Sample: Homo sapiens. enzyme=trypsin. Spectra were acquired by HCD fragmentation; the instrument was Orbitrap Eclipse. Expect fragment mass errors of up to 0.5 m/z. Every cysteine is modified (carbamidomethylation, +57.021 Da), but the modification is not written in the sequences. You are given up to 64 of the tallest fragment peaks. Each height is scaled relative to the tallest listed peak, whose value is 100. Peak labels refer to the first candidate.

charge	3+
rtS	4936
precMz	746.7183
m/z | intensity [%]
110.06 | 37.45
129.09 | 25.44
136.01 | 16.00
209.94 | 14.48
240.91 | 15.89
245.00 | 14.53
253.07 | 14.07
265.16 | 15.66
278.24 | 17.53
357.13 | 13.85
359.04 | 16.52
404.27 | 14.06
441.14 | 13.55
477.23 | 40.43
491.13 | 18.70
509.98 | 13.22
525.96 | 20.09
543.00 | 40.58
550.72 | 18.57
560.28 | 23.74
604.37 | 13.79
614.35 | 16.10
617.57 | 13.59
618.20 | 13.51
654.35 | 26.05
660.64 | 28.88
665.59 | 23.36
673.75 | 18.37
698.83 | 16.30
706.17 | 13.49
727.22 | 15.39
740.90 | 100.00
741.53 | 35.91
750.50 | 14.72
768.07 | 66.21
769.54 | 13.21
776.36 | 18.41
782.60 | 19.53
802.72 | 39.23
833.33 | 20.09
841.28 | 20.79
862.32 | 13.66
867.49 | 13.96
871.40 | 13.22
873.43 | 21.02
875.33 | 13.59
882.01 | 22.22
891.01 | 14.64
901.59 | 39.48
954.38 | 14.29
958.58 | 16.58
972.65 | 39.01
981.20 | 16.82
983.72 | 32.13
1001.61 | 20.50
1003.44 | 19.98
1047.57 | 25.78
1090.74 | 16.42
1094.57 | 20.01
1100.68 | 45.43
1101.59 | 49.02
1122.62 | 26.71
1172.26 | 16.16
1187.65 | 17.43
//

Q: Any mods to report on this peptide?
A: No.

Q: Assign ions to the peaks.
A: y2 +MK at 278.24; y3 +Y at 441.14; y6 +TYA at 776.36; y7 +V at 875.33; y8 +Q at 1003.44; y9 +P at 1100.68; y9++ at 550.72; y13++ at 768.07; y15++ +PL at 873.43; b3 +QLD at 357.13; b9 at 1001.61; b11++ +HP at 618.20; b14++ +QVT at 782.60; b17++ +YAY at 981.20; y1-H2O at 129.09; b4-NH3 at 477.23; p-H2O+++ at 740.90; imm H at 110.06; imm Y at 136.01

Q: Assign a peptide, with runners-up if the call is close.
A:
  QLDHPLPTVHPQVTYAYMK, probability 99%

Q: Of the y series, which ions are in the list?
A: y2, y3, y6, y7, y8, y9, y13 and y15.

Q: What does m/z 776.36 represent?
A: That's y6 at m/z 776.36, in other words the last 6 residues (TYAYMK), charge 1+.

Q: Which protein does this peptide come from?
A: Serine/threonine-protein kinase mTOR (MTOR, P42345), residues 1684 to 1702.